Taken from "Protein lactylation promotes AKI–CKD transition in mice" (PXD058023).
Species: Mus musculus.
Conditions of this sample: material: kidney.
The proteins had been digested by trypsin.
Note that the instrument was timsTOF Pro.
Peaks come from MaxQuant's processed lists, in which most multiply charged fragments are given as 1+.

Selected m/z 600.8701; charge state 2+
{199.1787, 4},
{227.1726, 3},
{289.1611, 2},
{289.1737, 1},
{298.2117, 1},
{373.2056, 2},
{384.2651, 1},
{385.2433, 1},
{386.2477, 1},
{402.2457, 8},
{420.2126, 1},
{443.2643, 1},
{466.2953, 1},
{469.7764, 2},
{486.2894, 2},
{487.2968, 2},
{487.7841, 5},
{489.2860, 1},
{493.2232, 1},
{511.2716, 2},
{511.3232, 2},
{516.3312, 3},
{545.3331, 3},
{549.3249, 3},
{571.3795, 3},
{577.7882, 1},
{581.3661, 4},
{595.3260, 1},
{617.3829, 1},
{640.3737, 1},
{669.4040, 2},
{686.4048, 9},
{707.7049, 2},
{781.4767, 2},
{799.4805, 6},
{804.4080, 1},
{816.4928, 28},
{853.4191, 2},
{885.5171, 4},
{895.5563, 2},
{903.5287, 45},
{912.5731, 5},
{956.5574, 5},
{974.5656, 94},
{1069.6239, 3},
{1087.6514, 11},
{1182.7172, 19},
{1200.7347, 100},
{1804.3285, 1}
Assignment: LLASK[+86.0368]SLLNR (confidence 85%)
Intensity explained: 85% | Source protein: Translocon-associated protein subunit beta (Ssr2, Q9CPW5) | Taxon: Mus musculus | Precursor neutral mass: 1199.726 Da
Ion assignments:
289.16  y2+
402.25  y3+
816.49  y6+
903.53  y7+
974.57  y8+
487.78  y8++
1087.65  y9+
227.17  b2+
298.21  b3+
385.24  b4+
686.40  b6+
799.48  b7+
912.57  b8+
885.52  y7-H2O+
443.26  y7-H2O++
956.56  y8-H2O+
1069.62  y9-H2O+
581.37  b5-H2O+
781.48  b7-H2O+
895.56  b8-NH3+
199.18  a2+
1200.73  prec+
373.21  internal-ASK[+86.0368]
486.29  internal-LASK[+86.0368]